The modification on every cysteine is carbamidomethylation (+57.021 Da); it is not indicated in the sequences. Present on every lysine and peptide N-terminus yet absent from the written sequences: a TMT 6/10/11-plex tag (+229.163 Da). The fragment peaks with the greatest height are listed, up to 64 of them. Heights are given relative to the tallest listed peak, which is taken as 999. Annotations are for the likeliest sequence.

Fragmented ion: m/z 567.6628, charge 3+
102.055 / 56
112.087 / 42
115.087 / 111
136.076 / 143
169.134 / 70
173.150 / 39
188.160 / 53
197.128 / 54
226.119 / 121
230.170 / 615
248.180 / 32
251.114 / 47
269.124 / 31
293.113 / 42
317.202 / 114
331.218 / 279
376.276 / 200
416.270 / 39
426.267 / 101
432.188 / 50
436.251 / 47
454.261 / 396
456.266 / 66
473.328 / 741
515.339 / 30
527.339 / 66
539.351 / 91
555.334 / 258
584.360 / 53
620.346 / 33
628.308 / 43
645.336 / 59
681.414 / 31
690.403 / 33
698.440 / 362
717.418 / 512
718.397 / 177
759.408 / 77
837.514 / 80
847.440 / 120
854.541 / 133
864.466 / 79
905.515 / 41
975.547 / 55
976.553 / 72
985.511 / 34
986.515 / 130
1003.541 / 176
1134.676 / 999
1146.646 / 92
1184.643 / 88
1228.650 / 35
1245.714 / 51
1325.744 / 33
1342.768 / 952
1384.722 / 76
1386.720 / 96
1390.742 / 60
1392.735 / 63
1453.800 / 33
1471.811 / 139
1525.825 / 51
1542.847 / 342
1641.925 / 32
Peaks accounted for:
m/z 376.276: y1
m/z 473.328: y2
m/z 698.440: y4
m/z 854.541: y5
m/z 1146.646: y7
m/z 1245.714: y8
m/z 1342.768: y9
m/z 456.266: b2
m/z 555.334: b3
m/z 718.397: b4
m/z 847.440: b5
m/z 1003.541: b6
m/z 1228.650: b8
m/z 584.360: y3-NH3
m/z 681.414: y4-NH3
m/z 837.514: y5-NH3
m/z 1325.744: y9-NH3
m/z 986.515: b6-NH3
m/z 331.218: a1
m/z 527.339: a3
m/z 690.403: a4
m/z 975.547: a6
m/z 169.134: internal PV-CO
m/z 197.128: internal PV
m/z 226.119: internal PQ
m/z 293.113: internal YE
m/z 645.336: internal PVYER
m/z 102.055: E immonium
m/z 112.087: R-NH3 immonium
m/z 136.076: Y immonium
m/z 230.170: intact tag
Plausible peptides:
1) EPVYERPQPK: 99%
Modified residues: only the fixed ones; Monoisotopic mass: 1699.9663 Da; Mass error: +0.2 ppm; Explained intensity: 57%; Cleavages seen: 8 of 9; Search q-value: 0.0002; Precursor neutral mass: 1699.967 Da; Order taken from the database: P7-Q8

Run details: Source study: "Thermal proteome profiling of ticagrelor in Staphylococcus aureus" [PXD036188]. The analysed material came from Staphylococcus aureus. Sample details: tmt mix: ticagrelor doses and temperatures (2D thermal proteome profiling). The protease used was trypsin. Mass spectrometer: Q Exactive.